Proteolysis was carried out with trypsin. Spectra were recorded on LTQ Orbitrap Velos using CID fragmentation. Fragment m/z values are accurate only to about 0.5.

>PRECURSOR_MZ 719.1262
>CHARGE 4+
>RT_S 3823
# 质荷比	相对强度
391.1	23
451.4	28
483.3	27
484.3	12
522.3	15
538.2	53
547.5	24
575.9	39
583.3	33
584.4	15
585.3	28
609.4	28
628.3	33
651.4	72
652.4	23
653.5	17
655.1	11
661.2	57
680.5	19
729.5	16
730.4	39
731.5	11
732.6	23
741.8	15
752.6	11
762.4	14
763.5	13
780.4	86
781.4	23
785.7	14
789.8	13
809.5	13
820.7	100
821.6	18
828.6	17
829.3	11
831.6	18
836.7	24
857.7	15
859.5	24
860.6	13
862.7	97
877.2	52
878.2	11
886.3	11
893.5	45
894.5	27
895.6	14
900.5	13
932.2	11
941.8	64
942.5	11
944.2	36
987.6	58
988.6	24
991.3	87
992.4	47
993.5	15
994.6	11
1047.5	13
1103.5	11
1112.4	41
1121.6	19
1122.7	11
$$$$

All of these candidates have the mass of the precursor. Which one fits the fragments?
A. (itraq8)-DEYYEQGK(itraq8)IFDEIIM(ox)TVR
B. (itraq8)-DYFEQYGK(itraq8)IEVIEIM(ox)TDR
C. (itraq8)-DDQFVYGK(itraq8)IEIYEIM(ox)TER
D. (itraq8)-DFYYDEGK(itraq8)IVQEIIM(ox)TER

B, peptide (itraq8)-DYFEQYGK(itraq8)IEVIEIM(ox)TDR. Matched b and y ions stand at 4 for A, 19 for B, 2 for C and 4 for D.

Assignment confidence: 0.99
Fragment annotation: y(4) 538.2, b(2) 583.3, b(2) isotope 584.4, y(5) 651.4, y(5) isotope 652.4, b(3) 730.4, b(3) isotope 731.5, y(6) 780.4, y(6) isotope 781.4, b(8)++ 820.7, b(4) 859.5, b(4) isotope 860.6, y(12)++ 862.7, b(9)++ 877.2, y(7) 893.5, y(7) isotope 894.5, b(10)++ 941.8, y(13)++ 944.2, b(5) 987.6, b(5) isotope 988.6, b(11)++ 991.3, b(13)++ 1112.4, y(9) 1121.6, y(9) isotope 1122.7